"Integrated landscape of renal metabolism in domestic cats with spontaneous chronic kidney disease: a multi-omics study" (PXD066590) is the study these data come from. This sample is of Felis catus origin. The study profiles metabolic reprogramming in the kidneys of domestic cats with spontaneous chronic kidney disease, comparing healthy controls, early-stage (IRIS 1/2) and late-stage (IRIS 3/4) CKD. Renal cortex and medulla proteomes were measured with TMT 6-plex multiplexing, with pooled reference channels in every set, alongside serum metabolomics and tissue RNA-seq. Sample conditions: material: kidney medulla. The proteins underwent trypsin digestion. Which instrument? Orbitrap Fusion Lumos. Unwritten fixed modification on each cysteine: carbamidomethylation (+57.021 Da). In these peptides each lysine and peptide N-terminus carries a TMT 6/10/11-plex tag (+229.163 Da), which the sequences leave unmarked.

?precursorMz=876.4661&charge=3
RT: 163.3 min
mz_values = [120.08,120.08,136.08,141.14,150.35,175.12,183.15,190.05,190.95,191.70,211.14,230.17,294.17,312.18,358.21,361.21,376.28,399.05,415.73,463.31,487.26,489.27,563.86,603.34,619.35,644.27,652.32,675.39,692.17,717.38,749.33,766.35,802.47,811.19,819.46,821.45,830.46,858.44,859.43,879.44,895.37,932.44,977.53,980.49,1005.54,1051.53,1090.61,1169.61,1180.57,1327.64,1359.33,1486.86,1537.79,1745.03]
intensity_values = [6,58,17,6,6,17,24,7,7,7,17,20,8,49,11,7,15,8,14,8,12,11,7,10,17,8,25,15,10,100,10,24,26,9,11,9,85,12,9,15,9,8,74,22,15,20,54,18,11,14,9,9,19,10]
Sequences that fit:
1. MLENIFLPLFEATINPQDHR (very strong)
Mods: only the fixed ones
Molecular formula: C117[13C]4H188N29[15N]O33S
Explained intensity: 71%
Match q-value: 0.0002
From protein: AMP deaminase (AMPD3, A0ABI7YFY0)
Organism: Felis catus
Observed mass: 2626.376 Da
Annotated peaks:
120.08	imm(F)
175.12	y1
183.15	internal LP-CO
211.14	internal LP
230.17	tag ion
294.17	y2-H2O
312.18	y2
358.21	internal FLP
361.21	b1
487.26	internal PLFE
603.34	b3
652.32	y5
717.38	b4
749.33	y6-NH3
766.35	y6
802.47	a5
830.46	b5
879.44	y7
977.53	b6
980.49	y8
1051.53	y9
1090.61	b7
1180.57	y10
1327.64	y11
1537.79	y13